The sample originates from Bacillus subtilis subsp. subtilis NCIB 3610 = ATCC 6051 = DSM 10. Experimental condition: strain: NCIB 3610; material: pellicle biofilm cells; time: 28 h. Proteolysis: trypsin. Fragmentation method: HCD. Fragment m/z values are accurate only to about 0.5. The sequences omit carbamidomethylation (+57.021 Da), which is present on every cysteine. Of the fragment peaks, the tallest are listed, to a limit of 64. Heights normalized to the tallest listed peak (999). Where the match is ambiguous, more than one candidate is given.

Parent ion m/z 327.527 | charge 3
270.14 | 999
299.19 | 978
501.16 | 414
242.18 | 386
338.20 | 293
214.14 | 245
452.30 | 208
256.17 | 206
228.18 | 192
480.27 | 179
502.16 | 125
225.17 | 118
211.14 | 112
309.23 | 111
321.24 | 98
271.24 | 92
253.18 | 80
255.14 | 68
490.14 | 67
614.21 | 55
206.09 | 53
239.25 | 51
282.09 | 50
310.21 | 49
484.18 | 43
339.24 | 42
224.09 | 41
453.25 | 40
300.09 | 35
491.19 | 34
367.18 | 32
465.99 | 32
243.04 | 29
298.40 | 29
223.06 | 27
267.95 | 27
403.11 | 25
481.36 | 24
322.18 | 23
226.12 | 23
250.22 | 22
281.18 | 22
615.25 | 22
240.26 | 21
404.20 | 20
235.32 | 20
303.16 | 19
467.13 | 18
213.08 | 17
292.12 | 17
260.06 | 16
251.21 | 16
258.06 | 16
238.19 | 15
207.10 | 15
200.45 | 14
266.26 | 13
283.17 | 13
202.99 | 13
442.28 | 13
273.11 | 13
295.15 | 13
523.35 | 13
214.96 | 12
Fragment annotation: 338.20 [y2 +YR]; 501.16 [y3 +Y]; 614.21 [y4 +L]; 270.14 [b2 +RL]; 367.18 [b3 +P]; 480.27 [b4 +L]; 484.18 [y3-17]; 253.18 [b2-17]; 242.18 [a2]; 481.36 [b4 13C]; 502.16 [y3 13C]; 615.25 [y4 13C]
First choice: RLPLYYR
ID confidence: firm, 98%
Modified residues: none
Formula: C47H73N13O10
Calculated mass: 979.5603 Da
Matched intensity: 43%
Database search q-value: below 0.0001
Source protein: Redox-sensing transcriptional repressor Rex (rex, O05521)
Location: 15-21
Species: Bacillus subtilis
Order not fixed by the main ion series: R1-L2, Y6-R7